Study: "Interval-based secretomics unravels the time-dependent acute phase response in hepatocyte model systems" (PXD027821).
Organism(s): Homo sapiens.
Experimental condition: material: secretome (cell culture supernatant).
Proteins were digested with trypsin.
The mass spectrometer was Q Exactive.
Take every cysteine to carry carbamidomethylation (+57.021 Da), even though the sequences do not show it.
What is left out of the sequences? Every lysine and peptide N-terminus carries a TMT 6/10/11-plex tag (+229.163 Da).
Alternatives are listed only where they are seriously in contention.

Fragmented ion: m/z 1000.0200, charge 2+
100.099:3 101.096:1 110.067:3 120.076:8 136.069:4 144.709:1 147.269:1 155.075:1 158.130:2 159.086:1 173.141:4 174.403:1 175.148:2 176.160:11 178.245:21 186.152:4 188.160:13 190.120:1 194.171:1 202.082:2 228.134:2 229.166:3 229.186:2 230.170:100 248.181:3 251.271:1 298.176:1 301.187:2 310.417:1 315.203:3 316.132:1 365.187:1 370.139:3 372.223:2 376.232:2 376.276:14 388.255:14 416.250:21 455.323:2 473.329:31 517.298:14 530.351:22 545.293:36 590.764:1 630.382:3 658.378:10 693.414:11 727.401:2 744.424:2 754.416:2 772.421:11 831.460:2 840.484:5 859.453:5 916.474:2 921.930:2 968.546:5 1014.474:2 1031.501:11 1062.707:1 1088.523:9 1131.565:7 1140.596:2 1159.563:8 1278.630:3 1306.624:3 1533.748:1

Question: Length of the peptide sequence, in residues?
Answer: Residue count: 14.

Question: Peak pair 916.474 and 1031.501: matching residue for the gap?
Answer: The gap is 115.027, which matches aspartate (D), residue mass 115.027.

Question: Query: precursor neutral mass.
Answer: With 1.00728 as the proton mass, (m/z − 1.00728) × 2 = 1998.025 Da.

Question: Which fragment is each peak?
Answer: 376.276 [y1+ +K] | 473.329 [y2+ +P] | 530.351 [y3+ +G] | 693.414 [y4+ +Y] | 840.484 [y5+ +F] | 968.546 [y7+ +GA] | 1140.596 [y9+ +GD] | 416.250 [b1+ +W] | 545.293 [b2+ +E] | 658.378 [b3+ +L] | 772.421 [b4+ +N] | 859.453 [b5+ +S] | 916.474 [b6+ +G] | 1031.501 [b7+ +D] | 1088.523 [b8+ +G] | 1159.563 [b9+ +A] | 1306.624 [b10+ +F] | 754.416 [b4-H2O+] | 1014.474 [b7-NH3+] | 388.255 [a1+] | 517.298 [a2+] | 630.382 [a3+] | 744.424 [a4+] | 831.460 [a5+] | 1131.565 [a9+] | 1278.630 [a10+] | 202.082 [int NS] | 228.134 [int LN] | 230.170 [intact tag]

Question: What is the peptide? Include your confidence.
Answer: WELNSGDGAFYGPK - 0.99

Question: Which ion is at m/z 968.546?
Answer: The annotation at m/z 968.546 is y7+, which stands for the last 7 residues (GAFYGPK), charge 1+.

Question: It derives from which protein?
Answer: Threonine--tRNA ligase 1, cytoplasmic (TARS1, P26639), residues 530 to 543.